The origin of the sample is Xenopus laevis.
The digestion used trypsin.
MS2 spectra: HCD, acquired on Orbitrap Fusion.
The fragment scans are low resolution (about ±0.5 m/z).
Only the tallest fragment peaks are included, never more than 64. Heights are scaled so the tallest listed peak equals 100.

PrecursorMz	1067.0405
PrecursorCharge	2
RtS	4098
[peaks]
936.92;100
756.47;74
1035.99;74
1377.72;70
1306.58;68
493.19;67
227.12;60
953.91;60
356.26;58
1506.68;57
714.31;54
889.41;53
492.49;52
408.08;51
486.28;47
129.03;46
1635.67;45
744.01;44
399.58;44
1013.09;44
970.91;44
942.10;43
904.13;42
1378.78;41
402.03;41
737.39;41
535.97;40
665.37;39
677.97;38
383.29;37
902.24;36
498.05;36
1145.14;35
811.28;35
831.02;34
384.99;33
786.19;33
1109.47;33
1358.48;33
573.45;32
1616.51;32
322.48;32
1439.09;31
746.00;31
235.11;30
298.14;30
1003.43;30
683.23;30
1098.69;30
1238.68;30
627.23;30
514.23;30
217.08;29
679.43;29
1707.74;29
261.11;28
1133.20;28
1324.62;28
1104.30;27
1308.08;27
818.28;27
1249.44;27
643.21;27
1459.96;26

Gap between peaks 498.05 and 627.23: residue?
Gap 129.18: glutamate (E), residue mass 129.04.

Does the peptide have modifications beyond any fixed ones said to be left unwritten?
No.

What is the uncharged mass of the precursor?
Neutral mass: 2132.066 Da; formula: (m/z − 1.00728) × 2.

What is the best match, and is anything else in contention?
LLEAAEEAGEVENIEKFNK
Est. probability: 99%

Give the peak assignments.
261.11 y2 | 408.08 y3 | 665.37 y5 | 1249.44 y10 | 1306.58 y11 | 1377.72 y12 | 1506.68 y13 | 1635.67 y14 | 818.28 y14²⁺ | 889.41 y16²⁺ | 953.91 y17²⁺ | 227.12 b2 | 356.26 b3 | 498.05 b5 | 627.23 b6 | 756.47 b7 | 129.03 y1-H2O | 1707.74 b16-H2O | 1378.78 y12 isotope